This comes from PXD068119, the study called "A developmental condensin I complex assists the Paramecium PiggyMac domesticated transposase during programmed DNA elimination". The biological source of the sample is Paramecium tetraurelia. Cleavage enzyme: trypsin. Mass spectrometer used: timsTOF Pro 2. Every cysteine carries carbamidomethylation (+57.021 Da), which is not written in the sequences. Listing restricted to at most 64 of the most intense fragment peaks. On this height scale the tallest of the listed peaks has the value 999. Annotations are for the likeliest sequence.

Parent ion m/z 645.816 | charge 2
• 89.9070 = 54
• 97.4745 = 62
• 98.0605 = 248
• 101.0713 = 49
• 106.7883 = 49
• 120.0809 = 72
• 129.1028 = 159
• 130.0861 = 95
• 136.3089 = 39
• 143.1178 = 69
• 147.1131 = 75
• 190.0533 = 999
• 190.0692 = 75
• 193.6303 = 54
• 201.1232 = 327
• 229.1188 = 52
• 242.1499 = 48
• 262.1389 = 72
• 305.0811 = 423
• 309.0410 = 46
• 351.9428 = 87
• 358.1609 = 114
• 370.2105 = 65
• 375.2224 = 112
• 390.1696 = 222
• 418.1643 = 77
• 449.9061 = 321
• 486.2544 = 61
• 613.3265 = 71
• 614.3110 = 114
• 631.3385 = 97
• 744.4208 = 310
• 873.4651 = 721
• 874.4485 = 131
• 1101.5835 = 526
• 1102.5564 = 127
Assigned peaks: immonium Q 101.0713; y1-H2O 129.1028; y1-NH3 130.0861; y1 147.1131; b1 190.0533; DI-CO internal 201.1232; DI internal 229.1188; LQ internal 242.1499; y2 262.1389; b2 305.0811; DIE internal 358.1609; LQQ internal 370.2105; y3 375.2224; a3 390.1696; b3 418.1643; y4-NH3 486.2544; y5-H2O 613.3265; y5-NH3 614.3110; y5 631.3385; y6 744.4208; y7 873.4651; y9 1101.5835
Match: [+42.0106]-M[+15.9949]DIELQQLDK [99%]
Modified residues: acetylation on the N-terminus and oxidation on M1 | Theoretical neutral mass: 1289.6173 Da | Explained intensity: 77% | Cleavages seen: 8 of 9 | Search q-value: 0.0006